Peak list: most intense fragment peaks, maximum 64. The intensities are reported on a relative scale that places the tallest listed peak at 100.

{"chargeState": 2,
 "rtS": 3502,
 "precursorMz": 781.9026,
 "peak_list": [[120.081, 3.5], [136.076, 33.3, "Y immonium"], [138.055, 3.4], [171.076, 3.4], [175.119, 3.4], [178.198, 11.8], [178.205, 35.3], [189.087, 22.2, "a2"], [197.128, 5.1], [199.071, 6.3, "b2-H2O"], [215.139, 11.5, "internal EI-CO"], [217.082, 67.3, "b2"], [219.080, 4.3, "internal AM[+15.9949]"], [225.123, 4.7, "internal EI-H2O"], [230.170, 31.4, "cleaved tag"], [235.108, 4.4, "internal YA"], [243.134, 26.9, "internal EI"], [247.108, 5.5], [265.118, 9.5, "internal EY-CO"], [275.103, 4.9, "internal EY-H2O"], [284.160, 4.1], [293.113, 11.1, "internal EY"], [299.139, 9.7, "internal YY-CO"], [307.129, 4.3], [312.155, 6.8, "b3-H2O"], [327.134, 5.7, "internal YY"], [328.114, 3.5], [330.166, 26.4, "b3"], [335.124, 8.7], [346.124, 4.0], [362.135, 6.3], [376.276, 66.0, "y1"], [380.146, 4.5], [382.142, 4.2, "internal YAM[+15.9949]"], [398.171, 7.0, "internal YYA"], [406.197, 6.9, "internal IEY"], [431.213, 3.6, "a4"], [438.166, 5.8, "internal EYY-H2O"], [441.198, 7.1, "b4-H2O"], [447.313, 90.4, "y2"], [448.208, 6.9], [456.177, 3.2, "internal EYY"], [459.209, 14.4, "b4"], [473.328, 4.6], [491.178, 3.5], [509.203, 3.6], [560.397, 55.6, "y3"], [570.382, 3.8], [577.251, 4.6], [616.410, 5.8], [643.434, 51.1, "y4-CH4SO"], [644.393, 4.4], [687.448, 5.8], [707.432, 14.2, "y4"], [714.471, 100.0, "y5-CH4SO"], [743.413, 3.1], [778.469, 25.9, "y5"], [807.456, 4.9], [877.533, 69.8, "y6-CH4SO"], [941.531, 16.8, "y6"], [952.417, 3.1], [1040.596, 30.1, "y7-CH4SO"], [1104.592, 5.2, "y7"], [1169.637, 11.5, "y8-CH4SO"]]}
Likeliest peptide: SEIEYYAM[+15.9949]LAK[+229.1629] - 99%
Chemical formula: C68[13C]4H112N13[15N]O22S | Calculated mass: 1561.7901 Da | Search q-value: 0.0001 | Species: Mus musculus | Residues whose order the peaks leave open: S1-E2

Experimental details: Species: Mus musculus. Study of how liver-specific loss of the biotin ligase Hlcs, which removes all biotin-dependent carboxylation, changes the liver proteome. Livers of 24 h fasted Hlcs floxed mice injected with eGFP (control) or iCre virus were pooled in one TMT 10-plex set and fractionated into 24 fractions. Conditions of this sample: run type: fraction series; material: liver; genotype: Hlcs floxed; time: 24 h fasted; tmt mix: eGFP-injected control and iCre-injected Hlcs liver knockout; fraction: 17. Protease used: trypsin. Instrument used: Orbitrap Fusion Lumos. Fragmentation used: HCD.